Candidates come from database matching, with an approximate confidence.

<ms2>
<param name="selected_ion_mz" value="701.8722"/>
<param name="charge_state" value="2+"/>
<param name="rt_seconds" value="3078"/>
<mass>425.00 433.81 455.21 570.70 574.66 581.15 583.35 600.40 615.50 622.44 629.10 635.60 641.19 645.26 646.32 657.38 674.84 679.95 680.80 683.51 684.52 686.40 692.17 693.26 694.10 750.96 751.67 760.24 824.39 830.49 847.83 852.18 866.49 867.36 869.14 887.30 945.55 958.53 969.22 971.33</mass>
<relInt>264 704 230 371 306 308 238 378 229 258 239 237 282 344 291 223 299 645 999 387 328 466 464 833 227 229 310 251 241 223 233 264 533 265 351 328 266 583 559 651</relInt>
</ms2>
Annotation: 600.40 (y11^2), 645.26 (y6 or b5), 887.30 (b7 or y8), 958.53 (y9)
Best candidate: (carb)-C(cam)KLAELEGALQK 30%

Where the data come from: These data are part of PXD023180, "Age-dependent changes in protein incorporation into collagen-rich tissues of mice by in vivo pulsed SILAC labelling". Source organism: Mus musculus. Enzyme used for proteolysis: trypsin. Which fragmentation method? CID. Expect fragment mass errors of up to 0.5 m/z.